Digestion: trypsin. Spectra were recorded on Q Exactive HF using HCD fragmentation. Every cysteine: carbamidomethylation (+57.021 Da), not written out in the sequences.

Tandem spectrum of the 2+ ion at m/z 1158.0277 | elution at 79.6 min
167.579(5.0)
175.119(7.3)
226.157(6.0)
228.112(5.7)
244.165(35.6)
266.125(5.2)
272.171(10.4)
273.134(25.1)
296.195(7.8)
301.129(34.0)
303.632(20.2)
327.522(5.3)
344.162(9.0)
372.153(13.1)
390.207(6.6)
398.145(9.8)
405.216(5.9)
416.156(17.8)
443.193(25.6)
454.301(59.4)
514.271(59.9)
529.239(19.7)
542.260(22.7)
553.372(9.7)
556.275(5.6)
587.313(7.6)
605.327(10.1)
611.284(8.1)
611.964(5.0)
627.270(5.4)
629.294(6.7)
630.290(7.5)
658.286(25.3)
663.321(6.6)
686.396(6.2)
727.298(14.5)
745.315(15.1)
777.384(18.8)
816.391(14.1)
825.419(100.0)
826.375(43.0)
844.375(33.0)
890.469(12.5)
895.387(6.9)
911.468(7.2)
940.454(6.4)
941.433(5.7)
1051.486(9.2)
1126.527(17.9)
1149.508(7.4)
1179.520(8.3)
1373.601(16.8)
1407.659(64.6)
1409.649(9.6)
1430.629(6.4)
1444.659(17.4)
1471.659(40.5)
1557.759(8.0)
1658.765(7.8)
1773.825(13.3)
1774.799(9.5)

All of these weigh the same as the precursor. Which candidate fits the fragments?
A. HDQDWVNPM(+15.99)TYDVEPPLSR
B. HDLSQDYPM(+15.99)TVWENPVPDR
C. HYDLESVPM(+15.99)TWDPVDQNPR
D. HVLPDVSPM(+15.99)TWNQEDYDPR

Option C.

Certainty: 99%
Peak annotations: y7 825.419 | y12-CH4SO 1407.659 | y4 514.271 | b7-H2O 826.375 | y12 1471.659 | b2 301.129 | b7 844.375 | b5 658.286 | a2 273.134 | b4 529.239 | y9 1126.527 | b3 416.156 | b6 745.315 | b6-H2O 727.298 | a7 816.391 | y2 272.171 | b3-H2O 398.145 | internal-VPM(+15.99) 344.162 | y5-H2O 611.284 | a5 630.290 | precursor-NH3²⁺ 1149.508 | y1 175.119 | y5 629.294 | y8 940.454 | b8 941.433